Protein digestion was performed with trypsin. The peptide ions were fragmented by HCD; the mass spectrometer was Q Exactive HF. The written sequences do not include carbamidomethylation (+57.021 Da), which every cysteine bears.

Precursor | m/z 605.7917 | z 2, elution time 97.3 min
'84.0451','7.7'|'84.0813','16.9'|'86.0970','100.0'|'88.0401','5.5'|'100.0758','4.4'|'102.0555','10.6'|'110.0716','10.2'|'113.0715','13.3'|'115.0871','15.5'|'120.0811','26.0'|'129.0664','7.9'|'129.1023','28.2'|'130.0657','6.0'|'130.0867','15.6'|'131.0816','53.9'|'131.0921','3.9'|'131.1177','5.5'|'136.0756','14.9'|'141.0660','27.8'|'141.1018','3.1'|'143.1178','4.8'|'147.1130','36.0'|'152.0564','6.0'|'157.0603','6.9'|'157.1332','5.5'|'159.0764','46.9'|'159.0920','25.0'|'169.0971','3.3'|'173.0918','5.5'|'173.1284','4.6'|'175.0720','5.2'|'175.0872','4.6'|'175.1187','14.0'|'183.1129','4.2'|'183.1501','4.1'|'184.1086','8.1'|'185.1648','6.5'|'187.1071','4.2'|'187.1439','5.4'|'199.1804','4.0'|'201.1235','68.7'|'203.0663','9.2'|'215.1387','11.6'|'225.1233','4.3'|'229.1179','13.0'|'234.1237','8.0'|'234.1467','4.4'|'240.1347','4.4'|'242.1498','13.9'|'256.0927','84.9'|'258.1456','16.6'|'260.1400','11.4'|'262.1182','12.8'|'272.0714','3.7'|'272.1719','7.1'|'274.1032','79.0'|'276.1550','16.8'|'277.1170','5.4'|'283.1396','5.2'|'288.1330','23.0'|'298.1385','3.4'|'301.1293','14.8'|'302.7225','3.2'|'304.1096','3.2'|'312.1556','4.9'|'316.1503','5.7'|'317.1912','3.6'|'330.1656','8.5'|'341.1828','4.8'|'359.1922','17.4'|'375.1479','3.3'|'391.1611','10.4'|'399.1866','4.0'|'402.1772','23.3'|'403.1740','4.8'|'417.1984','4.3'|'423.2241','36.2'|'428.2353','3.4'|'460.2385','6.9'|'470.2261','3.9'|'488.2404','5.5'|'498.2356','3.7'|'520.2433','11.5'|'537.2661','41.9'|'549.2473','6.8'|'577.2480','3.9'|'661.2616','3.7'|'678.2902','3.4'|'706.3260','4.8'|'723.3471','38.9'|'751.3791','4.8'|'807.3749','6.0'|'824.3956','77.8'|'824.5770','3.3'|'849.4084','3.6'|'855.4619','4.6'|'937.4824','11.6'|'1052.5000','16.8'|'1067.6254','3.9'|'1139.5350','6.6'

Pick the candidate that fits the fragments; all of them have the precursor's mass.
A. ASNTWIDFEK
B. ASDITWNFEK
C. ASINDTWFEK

B, sequence ASDITWNFEK. Compare the matched b and y ions: 6 for A, 12 for B and 6 for C.

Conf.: 99%
Explained peaks:
mz,ion
147.1130,y1
276.1550,y2
423.2241,y3
537.2661,y4
723.3471,y5
824.3956,y6
937.4824,y7
1052.5000,y8
1139.5350,y9
159.0764,b2
274.1032,b3
488.2404,b5
129.1023,y1-18
130.0867,y1-17
258.1456,y2-18
520.2433,y4-17
706.3260,y5-17
807.3749,y6-17
460.2385,y7-18^2
141.0660,b2-18
256.0927,b3-18
470.2261,b5-18
131.0816,a2
175.0720,int. SD-28
187.1439,int. IT-28
201.1235,int. DI-28
203.0663,int. SD
215.1387,int. IT
229.1179,int. DI
234.1237,int. NF-28
260.1400,int. TW-28
262.1182,int. NF
277.1170,int. FE
288.1330,int. TW
298.1385,int. SDI-18
301.1293,int. WN
312.1556,int. DIT-18
316.1503,int. SDI
330.1656,int. DIT
391.1611,int. NFE
402.1772,int. TWN
417.1984,int. SDIT
549.2473,int. TWNF
84.0451,Imm-E-18
84.0813,Imm-K-17
86.0970,Imm-L/I
88.0401,Imm-D
102.0555,Imm-E
120.0811,Imm-F
159.0920,Imm-W
131.0921,y1-17 13C